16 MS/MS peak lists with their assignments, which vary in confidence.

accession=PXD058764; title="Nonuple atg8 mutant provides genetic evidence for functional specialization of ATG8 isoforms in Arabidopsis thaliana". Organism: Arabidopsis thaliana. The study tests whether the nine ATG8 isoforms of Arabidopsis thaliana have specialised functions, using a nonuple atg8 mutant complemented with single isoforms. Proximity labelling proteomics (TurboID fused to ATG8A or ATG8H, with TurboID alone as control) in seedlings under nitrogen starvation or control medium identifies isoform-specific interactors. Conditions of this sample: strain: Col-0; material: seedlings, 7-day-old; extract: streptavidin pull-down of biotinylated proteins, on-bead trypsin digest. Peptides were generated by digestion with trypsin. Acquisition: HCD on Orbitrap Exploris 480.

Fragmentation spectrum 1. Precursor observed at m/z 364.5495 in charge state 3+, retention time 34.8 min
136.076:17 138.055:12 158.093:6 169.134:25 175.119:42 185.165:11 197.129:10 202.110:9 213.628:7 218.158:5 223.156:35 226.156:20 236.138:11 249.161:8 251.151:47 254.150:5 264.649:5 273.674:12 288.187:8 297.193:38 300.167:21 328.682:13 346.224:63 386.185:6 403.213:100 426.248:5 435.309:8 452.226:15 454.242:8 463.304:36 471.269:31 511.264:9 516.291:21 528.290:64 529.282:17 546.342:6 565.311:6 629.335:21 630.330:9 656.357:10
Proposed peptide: HILVTGNT[-18.0106]VR
Confidence: 0.85
Elemental formula: C48H82N16O13
Bonds covered: 5 of 9
Order taken from the database: H1-I2, L3-V4, N7-V9
Marked peaks:
- y5, 528.29
- b3-H2O, 346.22
- b2, 251.15
- y1, 175.12
- b4, 463.30
- a2, 223.16
- y4, 471.27
- y6, 629.34
- b5-H2O(2+), 273.67
- y4(2+), 236.14
- y5-NH3, 511.26
- a4, 435.31
- y4-NH3, 454.24
- b5-H2O, 546.34
- y1-NH3, 158.09
- y5(2+), 264.65

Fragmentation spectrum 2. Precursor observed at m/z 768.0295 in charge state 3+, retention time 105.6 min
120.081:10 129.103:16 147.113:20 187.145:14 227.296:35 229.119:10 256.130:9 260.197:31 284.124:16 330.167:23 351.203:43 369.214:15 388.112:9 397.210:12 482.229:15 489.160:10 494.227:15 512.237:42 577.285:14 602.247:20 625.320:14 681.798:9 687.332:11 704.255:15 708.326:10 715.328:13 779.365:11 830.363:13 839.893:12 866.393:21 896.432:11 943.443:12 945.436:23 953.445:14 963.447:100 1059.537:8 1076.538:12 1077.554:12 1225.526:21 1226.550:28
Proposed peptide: [-18.0106]-EATLDILTTHC[+45.9877]IPSAMSDDLK
Confidence: 0.75
Marked peaks:
- y9, 963.45
- b5, 512.24
- y2, 260.20
- b11, 1226.55
- int. TLD, 330.17
- y9-H2O, 945.44
- y11, 1225.53
- y8, 866.39
- y1, 147.11
- y1-H2O, 129.10
- b3, 284.12
- a4, 369.21
- b5-H2O, 494.23
- y9(2+), 482.23
- y17(2+), 953.45
- b6, 625.32
- y5, 577.29
- b4, 397.21
- b10, 1077.55
- y10, 1076.54
- y7, 779.37
- y6, 708.33
- int. LD, 229.12
- int. TTHC[+45.9877], 489.16
- int. THC[+45.9877], 388.11
- a3, 256.13
- y12(2+), 681.80

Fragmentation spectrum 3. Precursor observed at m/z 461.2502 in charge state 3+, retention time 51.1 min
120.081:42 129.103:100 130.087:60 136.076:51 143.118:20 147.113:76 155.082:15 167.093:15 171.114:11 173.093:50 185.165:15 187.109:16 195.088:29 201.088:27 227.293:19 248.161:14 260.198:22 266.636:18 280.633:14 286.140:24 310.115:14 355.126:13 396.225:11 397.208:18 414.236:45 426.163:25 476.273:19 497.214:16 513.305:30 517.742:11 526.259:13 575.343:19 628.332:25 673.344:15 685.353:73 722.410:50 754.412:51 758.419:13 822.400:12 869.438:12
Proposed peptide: KGLDVDPT[-18.0106]NEALK
Confidence: 0.55
Could also be: KGLDVDPTNE[-18.0106]ALK (0.30)
Marked peaks (best match):
- y1-H2O, 129.10
- y1, 147.11
- y1-NH3, 130.09
- y7, 754.41
- b4, 414.24
- b5, 513.31
- b6, 628.33
- int. GLD, 286.14
- y2, 260.20
- b4-NH3, 397.21
- b10(2+), 526.26
- y8, 869.44
- b10-NH3(2+), 517.74
- b4-H2O, 396.23

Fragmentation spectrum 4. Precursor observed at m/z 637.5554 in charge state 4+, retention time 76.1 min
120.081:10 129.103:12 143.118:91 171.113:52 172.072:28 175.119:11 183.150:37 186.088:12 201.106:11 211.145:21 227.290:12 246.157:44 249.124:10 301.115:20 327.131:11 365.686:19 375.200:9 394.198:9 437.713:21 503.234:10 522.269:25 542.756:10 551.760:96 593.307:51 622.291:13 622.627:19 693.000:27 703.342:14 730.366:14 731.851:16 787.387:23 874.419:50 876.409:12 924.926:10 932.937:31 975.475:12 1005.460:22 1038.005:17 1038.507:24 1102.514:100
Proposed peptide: VANGEPLPLSQSEVPMSGHAFEAR, carrying an aluminium ion in place of three protons (+23.958 Da) at an undetermined site
Confidence: 0.40
Marked peaks:
- y10, 1102.51
- y10(2+), 551.76
- a2, 143.12
- b2, 171.11
- y5, 593.31
- y8, 874.42
- y2, 246.16
- int. PL-CO, 183.15
- int. NG, 172.07
- y4, 522.27
- y7, 787.39
- y9, 1005.46
- int. PL, 211.15
- y8(2+), 437.71
- y6(2+), 365.69
- y6, 730.37
- int. AN, 186.09
- y1, 175.12
- y9(2+), 503.23
- imm F, 120.08
- y10-H2O(2+), 542.76
- y3, 375.20
- y7(2+), 394.20

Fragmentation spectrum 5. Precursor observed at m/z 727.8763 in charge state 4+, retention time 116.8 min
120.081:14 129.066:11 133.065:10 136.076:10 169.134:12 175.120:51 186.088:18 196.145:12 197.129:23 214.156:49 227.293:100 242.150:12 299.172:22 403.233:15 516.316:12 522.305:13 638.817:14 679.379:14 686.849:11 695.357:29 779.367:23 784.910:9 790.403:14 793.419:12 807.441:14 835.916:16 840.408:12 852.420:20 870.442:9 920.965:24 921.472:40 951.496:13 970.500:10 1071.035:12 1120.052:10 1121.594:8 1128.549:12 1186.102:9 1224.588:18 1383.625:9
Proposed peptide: QILGQLDGGSVAVLPVIDSTNQYLLDR, carrying an aluminium ion in place of three protons (+23.958 Da) at an undetermined site
Confidence: 0.90
Marked peaks:
- y1, 175.12
- a2, 214.16
- y7, 921.47
- y16(2+), 920.97
- int. PV, 197.13
- y13(2+), 779.37
- int. LGQ, 299.17
- int. GQ, 186.09
- y14(2+), 835.92
- y3, 403.23
- y6-NH3, 790.40
- y5, 679.38
- y6, 807.44
- b10-H2O, 951.50
- b5-H2O, 522.31
- b2, 242.15
- y4, 516.32
- y20(2+), 1071.04
- int. PV-CO, 169.13
- y21(2+), 1128.55
- imm Y, 136.08
- y21-NH3(2+), 1120.05
- y17(2+), 970.50
- b12-H2O, 1121.59

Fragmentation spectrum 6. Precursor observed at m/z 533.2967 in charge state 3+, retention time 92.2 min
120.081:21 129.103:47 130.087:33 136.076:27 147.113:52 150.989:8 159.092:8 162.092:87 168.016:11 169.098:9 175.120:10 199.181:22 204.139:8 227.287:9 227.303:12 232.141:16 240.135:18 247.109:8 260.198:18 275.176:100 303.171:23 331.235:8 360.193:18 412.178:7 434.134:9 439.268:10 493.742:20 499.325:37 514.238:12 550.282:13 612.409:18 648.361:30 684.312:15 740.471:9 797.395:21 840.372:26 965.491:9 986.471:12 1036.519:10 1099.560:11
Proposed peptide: [+26.0157]-IYGVFDHQLPAALK
Confidence: 0.85
Bonds covered: 9 of 13
Order taken from the database: I1-Y2, V4-D6, P10-A11
Marked peaks:
- a2, 275.18
- y1, 147.11
- y1-H2O, 129.10
- y5, 499.33
- y1-NH3, 130.09
- y12(2+), 648.36
- imm Y, 136.08
- b2, 303.17
- imm F, 120.08
- b8(2+), 493.74
- b3, 360.19
- int. PAA, 240.14
- y2, 260.20
- y6, 612.41
- b9(2+), 550.28
- b8, 986.47
- b9, 1099.56
- y8(2+), 439.27
- y7, 740.47
- int. PA, 169.10
- y3, 331.24

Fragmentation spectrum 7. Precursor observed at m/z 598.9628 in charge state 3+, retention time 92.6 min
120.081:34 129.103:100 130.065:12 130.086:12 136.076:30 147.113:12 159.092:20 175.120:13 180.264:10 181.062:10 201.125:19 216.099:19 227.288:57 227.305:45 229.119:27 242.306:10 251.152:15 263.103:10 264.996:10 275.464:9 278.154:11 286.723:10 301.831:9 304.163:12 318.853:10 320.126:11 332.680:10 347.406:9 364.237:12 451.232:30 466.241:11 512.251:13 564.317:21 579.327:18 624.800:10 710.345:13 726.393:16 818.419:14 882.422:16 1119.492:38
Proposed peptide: SQIHLFWGNM[+15.9949]LFER with an M+1 precursor
Confidence: 0.98
Elemental formula: C83H120N22O21S
Bonds covered: 9 of 13
Order taken from the database: S1-Q2, I3-H4, G8-M10
Marked peaks:
- imm F, 120.08
- y3, 451.23
- y4, 564.32
- imm W, 159.09
- b2, 216.10
- b5, 579.33
- y7, 882.42
- b6, 726.39
- y7-CH4SO, 818.42
- y1, 175.12
- int. IHL, 364.24
- y2, 304.16
- b4, 466.24

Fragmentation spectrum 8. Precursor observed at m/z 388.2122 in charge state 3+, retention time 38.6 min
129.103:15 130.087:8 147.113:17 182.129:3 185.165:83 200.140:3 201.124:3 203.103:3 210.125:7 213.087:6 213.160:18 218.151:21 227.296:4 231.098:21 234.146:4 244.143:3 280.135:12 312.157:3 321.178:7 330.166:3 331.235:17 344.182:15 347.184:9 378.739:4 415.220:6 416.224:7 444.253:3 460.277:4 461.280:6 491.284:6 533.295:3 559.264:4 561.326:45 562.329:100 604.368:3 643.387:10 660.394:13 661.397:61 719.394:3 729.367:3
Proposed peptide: unassigned

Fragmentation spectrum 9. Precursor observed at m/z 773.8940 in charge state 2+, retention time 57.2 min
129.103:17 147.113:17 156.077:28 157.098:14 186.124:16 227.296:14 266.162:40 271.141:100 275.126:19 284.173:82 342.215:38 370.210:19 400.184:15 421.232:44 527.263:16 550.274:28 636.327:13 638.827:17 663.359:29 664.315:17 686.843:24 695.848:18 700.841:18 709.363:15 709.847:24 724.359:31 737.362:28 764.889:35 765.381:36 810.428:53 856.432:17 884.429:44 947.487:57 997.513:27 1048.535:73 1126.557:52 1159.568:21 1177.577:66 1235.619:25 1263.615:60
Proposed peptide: VGNVETHFIEHHK
Confidence: 0.99
Elemental formula: C69H103N21O20
Bonds covered: 12 of 12
Order taken from the database: none
Marked peaks:
- b3, 271.14
- y2, 284.17
- y8, 1048.54
- y9, 1177.58
- b11, 1263.62
- y7, 947.49
- y6, 810.43
- b10, 1126.56
- y3, 421.23
- b8, 884.43
- y2-H2O, 266.16
- a4, 342.22
- precursor-NH3(2+), 765.38
- precursor-H2O(2+), 764.89
- y12(2+), 724.36
- y5, 663.36
- b7, 737.36
- y4, 550.27
- b9, 997.51
- a11, 1235.62
- y11-H2O(2+), 686.84
- y9-H2O, 1159.57
- int. HH, 275.13
- b4, 370.21
- b12(2+), 700.84
- y11(2+), 695.85
- a8, 856.43
- y1, 147.11
- a2, 129.10
- y10(2+), 638.83
- int. HFIE, 527.26
- int. GNVE, 400.18
- a7, 709.36
- b2, 157.10

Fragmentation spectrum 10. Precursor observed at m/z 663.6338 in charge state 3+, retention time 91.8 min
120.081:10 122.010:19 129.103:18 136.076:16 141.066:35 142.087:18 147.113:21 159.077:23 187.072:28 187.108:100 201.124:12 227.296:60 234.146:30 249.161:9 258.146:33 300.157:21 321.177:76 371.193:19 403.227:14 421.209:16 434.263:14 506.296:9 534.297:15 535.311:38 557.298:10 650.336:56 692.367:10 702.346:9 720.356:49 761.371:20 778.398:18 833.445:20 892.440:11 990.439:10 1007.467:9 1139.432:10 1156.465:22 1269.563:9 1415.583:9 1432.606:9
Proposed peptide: ADLAK[+58.0055]YIC[+45.9877]DNQDTISSK
Confidence: 0.75
Marked peaks:
- y3, 321.18
- y6, 650.34
- b6, 720.36
- y5, 535.31
- int. AK[+58.0055], 258.15
- y2, 234.15
- b2, 187.07
- a2, 159.08
- y10, 1156.47
- b3, 300.16
- y1, 147.11
- y7-NH3, 761.37
- b7, 833.45
- b4, 371.19
- y1-H2O, 129.10
- y7, 778.40
- int. AK[+58.0055]Y, 421.21
- imm Y, 136.08
- int. LAK[+58.0055]Y, 534.30
- y4, 434.26
- int. IS, 201.12
- y8, 892.44
- b5, 557.30
- y10-NH3, 1139.43
- y9-NH3, 990.44
- a6, 692.37
- y12, 1432.61
- y11, 1269.56
- y9, 1007.47
- y12-NH3, 1415.58
- b6-H2O, 702.35

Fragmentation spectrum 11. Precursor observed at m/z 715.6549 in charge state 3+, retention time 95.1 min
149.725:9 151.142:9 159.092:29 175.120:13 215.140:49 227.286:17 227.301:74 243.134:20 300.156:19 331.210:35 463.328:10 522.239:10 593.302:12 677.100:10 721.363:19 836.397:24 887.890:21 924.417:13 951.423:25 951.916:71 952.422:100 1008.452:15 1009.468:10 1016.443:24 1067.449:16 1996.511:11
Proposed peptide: LEGAGSEAGTLWDDGAFDGVR + a sodium ion in place of a proton (+21.982 Da) (site open)
Confidence: 0.90
Marked peaks:
- y19(2+) 13C, 952.42
- y19(2+), 951.92
- a2, 215.14
- y3, 331.21
- imm W, 159.09
- y9, 951.42
- y8, 836.40
- y20(2+), 1016.44
- y17(2+), 887.89
- b2, 243.13
- b3, 300.16
- y7, 721.36
- b11, 1008.45
- y1, 175.12
- y5, 593.30

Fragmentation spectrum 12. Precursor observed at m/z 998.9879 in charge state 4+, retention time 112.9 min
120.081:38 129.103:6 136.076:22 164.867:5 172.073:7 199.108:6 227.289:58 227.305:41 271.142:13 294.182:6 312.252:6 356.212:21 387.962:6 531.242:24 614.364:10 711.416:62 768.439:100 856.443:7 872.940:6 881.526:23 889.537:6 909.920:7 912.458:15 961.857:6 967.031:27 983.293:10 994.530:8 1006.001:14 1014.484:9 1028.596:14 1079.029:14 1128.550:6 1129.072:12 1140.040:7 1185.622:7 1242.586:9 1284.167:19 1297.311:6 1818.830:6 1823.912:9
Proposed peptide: NGVLGTGNVSDC[+45.9877]YVPTLVFWPNELKPEKEEVPDDGK with an M+1 precursor
Confidence: 0.90
Elemental formula: C177H271N43O58S2
Bonds covered: 8 of 35
Order taken from the database: N1-G2, L4-D11, C12-V14, P15-V18, F19-W20, P21-K25, P26-V31, P32-K36
Marked peaks:
- imm F, 120.08
- y5, 531.24
- imm Y, 136.08
- y22(2+), 1284.17
- y16(2+), 912.46
- y18(2+), 1079.03
- b3, 271.14
- y16, 1823.91
- y11, 1242.59
- b11, 1014.48
- y22(3+), 856.44
- b2, 172.07
- b18-NH3, 1818.83
- y1-H2O, 129.10

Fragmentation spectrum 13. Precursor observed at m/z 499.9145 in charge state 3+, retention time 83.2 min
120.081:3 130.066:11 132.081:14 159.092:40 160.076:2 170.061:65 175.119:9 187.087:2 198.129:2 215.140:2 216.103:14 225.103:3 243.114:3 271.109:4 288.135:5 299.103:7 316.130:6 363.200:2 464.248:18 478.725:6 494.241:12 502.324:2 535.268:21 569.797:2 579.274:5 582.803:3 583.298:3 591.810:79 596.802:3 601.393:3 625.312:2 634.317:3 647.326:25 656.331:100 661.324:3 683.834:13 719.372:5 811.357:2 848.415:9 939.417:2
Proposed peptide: WELLQQVDTSTR, carrying a sodium ion in place of a proton (+21.982 Da) at an undetermined site
Confidence: 0.90
Marked peaks:
- y11(2+), 656.33
- y10(2+), 591.81
- imm W, 159.09
- y11-H2O(2+), 647.33
- y9(2+), 535.27
- y4, 464.25
- precursor-NH3(3+), 494.24
- y1, 175.12
- y8(2+), 478.73
- b2, 316.13
- a2, 288.14
- y10-NH3(2+), 583.30
- y10-H2O(2+), 582.80
- y7-NH3, 811.36
- y3, 363.20
- y8-NH3, 939.42

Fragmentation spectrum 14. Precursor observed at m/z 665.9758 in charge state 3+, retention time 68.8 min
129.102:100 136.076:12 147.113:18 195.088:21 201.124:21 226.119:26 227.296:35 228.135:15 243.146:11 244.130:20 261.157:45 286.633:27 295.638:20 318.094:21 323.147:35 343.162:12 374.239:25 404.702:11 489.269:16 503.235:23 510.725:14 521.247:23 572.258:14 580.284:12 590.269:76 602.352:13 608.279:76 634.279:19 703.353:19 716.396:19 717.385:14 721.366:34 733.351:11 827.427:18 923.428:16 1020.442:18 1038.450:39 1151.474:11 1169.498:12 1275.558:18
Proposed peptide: HGAGPTSLSDDMQ[-17.0265]NLDINK
Confidence: 0.70
Marked peaks:
- y1-H2O, 129.10
- b7-H2O, 590.27
- b7, 608.28
- y2, 261.16
- b11, 1038.45
- b4, 323.15
- b8, 721.37
- int. AGP, 226.12
- y3, 374.24
- b6, 521.25
- b6-H2O, 503.24
- int. SDD, 318.09
- int. SL, 201.12
- b2, 195.09
- y2-NH3, 244.13
- b7-H2O(2+), 295.64
- b8-H2O, 703.35
- y6, 716.40
- b11-H2O, 1020.44
- y11, 1275.56
- y7, 827.43
- y1, 147.11
- y4, 489.27
- b10, 923.43
- int. NL, 228.14
- b11-H2O(2+), 510.73
- y5, 602.35
- b12, 1169.50
- int. NLD, 343.16
- a7, 580.28
- b9(2+), 404.70
- y2-H2O, 243.15
- b12-H2O, 1151.47

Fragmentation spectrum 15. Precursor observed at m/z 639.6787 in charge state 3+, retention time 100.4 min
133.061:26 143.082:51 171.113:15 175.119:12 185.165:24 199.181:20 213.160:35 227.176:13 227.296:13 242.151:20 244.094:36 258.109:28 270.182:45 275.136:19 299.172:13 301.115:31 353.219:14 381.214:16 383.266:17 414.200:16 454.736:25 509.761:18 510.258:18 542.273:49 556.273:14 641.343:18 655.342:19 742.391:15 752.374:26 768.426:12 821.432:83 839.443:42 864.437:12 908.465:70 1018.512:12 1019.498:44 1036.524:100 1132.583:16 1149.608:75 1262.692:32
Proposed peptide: not identified

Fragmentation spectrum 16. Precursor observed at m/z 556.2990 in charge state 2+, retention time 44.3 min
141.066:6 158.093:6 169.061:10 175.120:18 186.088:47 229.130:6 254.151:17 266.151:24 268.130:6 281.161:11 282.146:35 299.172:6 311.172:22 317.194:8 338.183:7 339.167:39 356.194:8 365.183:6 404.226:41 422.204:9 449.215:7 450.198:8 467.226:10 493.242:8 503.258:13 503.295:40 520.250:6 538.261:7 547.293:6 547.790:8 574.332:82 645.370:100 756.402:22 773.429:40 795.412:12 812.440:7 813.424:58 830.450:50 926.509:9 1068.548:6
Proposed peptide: ANLGQ[-17.0265]AAVSAAR
Confidence: 0.60
Marked peaks:
- y7, 645.37
- y6, 574.33
- y9, 813.42
- b2, 186.09
- y4, 404.23
- y5, 503.30
- b4-NH3, 339.17
- b3-NH3, 282.15
- y8, 756.40
- y1, 175.12
- b3-H2O, 281.16
- b5, 467.23
- b2-NH3, 169.06
- y10, 926.51
- b5-NH3, 450.20
- b4, 356.19
- y3, 317.19
- precursor-NH3(2+), 547.79
- b6, 538.26
- b4-H2O, 338.18
- b5-H2O, 449.22
- precursor-H2O(2+), 547.29
- b3, 299.17
- y2-NH3, 229.13
- b6-H2O, 520.25
- a2, 158.09